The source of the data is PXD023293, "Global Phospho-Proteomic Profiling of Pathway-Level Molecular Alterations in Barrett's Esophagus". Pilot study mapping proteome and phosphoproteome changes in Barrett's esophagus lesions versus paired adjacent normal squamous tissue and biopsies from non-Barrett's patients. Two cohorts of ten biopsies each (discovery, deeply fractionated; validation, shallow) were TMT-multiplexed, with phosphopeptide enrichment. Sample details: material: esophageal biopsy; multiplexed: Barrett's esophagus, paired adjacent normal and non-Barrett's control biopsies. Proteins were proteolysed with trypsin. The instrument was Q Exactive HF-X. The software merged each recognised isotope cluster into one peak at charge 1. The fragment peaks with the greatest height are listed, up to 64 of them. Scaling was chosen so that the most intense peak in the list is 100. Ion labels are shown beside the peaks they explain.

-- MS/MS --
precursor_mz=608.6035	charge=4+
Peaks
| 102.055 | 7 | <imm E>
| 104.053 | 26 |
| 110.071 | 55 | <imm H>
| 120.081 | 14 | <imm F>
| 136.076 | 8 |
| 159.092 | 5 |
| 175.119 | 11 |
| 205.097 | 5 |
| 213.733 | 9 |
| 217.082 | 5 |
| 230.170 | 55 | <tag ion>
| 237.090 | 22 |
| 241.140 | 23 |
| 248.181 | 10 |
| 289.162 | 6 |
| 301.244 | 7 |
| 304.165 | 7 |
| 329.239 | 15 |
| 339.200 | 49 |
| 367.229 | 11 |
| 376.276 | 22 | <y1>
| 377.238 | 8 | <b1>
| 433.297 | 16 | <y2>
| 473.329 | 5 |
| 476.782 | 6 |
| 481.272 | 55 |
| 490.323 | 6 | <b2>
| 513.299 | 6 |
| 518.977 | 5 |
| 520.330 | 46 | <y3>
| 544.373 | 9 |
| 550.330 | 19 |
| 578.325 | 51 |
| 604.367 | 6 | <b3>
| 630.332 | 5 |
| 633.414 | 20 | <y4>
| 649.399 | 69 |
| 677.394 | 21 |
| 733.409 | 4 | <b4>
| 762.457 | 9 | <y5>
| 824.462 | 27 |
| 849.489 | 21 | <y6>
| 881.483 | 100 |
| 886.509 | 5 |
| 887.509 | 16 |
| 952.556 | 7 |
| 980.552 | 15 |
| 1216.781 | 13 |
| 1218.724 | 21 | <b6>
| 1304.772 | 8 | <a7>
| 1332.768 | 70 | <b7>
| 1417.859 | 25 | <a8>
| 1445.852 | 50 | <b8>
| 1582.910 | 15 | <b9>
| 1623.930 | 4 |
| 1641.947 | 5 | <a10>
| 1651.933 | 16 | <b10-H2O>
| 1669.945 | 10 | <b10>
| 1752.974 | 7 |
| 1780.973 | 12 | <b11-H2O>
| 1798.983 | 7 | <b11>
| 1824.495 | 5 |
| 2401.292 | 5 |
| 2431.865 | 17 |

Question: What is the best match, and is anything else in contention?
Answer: [TMT6plex]-FLNEQK[TMT6plex]NLHSEISGK[TMT6plex] (almost certain)

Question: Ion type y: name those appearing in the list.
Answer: y1, y2, y3, y4, y5 and y6.

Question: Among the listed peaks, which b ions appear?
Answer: b1, b2, b3, b4, b6, b7, b8, b9, b10 and b11.